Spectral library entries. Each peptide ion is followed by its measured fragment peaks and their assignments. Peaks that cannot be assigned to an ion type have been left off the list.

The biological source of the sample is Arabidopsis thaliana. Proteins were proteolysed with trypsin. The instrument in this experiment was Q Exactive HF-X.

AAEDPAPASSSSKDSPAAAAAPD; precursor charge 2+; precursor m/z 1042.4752
115.087	81	a2
141.102	69	internal PA-CO
143.082	94	b2
169.098	155	internal PA
214.119	34	internal AAA
227.067	30	internal ED-H2O
231.098	999	y2
240.135	88	internal APA
245.077	71	internal ED
256.129	39	internal PAS
272.124	48	b3
284.125	69	y3-H2O
302.135	151	y3
311.172	61	internal PAAA
316.114	53	internal AED
382.209	27	internal PAAAA
387.152	169	b4
413.168	122	internal AEDP
453.246	49	internal PAAAAA
484.204	107	b5
537.230	32	b6-H2O
555.242	305	b6
723.329	50	b8
810.362	40	b9
847.385	30	b19-H2O++
856.392	55	b19++
891.908	33	b20++
897.394	26	b10
918.416	50	b21-H2O++
1314.575	29	b14
1401.615	46	b15
1529.709	124	y17
1640.741	27	b18
1782.810	41	b20
1853.839	56	b21
Estimated confidence: very strong